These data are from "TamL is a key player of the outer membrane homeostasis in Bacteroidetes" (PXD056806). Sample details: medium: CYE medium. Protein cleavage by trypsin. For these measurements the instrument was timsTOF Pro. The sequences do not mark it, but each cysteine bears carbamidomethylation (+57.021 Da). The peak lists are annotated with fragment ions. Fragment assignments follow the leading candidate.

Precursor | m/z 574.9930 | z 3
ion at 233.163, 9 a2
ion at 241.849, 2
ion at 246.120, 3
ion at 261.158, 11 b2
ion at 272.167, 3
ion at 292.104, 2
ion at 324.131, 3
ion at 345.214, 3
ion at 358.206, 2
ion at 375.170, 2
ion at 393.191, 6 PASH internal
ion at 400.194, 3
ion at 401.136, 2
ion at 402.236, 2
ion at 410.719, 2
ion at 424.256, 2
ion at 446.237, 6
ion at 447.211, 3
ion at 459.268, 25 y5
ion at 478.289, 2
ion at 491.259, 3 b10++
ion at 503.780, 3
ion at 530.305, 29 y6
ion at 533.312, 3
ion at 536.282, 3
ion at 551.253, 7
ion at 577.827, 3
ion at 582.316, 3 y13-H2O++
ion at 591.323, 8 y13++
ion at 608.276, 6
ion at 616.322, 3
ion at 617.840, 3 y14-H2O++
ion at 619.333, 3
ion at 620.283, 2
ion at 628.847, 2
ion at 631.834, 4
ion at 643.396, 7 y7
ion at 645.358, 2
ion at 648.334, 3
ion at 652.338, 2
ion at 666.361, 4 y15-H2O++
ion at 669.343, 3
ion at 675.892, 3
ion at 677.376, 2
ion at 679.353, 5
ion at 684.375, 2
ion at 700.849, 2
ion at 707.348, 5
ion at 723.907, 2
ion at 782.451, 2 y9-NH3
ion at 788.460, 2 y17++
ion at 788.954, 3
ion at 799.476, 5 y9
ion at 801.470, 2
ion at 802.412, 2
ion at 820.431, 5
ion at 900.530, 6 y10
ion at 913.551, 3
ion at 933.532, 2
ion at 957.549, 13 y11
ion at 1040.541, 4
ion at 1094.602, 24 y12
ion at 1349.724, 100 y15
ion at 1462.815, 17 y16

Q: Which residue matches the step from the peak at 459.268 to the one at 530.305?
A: The interval measures 71.037 and matches alanine (A), residue mass 71.037.

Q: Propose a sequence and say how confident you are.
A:
#1 FLIPASHGTGVIAGGAVR: 99%

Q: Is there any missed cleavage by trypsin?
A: No missed sites.

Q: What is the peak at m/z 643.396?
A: That's y7 at m/z 643.396, in other words the last 7 residues (IAGGAVR), charge 1+.

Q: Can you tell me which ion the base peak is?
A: The ion observed at m/z 1349.724 is y15. It represents the last 15 residues (PASHGTGVIAGGAVR), charge 1+.

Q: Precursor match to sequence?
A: Against the calculated m/z of 574.9932, the error is -0.3 ppm.